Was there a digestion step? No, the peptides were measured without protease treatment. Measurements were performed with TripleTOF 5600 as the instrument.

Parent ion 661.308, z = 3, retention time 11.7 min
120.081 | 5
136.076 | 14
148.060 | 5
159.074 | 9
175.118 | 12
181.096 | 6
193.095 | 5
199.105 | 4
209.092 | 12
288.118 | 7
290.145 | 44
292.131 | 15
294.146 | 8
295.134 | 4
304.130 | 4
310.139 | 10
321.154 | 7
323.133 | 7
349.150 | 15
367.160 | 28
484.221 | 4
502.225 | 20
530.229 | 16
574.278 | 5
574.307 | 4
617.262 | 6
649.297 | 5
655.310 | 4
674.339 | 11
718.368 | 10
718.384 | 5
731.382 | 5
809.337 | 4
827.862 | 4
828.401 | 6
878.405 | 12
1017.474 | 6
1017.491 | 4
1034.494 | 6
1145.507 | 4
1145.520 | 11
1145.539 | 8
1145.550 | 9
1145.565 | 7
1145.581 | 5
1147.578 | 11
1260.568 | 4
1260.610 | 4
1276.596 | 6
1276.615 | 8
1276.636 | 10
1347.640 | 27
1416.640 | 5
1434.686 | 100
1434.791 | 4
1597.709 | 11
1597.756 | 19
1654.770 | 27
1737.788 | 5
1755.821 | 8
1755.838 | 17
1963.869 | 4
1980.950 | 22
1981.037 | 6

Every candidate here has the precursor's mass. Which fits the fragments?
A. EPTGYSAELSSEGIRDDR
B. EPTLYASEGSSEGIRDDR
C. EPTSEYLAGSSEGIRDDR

(A)
The number of matched b and y ions is 14 for A, 7 for B and 7 for C.

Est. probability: 0.99
Fragment matches: 175.118 is y1, 290.145 is y2, 731.382 is y6, 1034.494 is y9, 1147.578 is y10, 574.278 is y10(2+), 1276.615 is y11, 1347.640 is y12, 674.339 is y12(2+), 1434.686 is y13, 1597.756 is y14, 1654.770 is y15, 1755.821 is y16, 878.405 is y16(2+), 1017.474 is y9-NH3, 1737.788 is y16-H2O, 209.092 is b2-H2O, 310.139 is b3-H2O, 367.160 is b4-H2O, 530.229 is b5-H2O, 617.262 is b6-H2O, 199.105 is a2, 655.310 is prec-H2O(3+), 288.118 is int(SAE), 136.076 is imm Y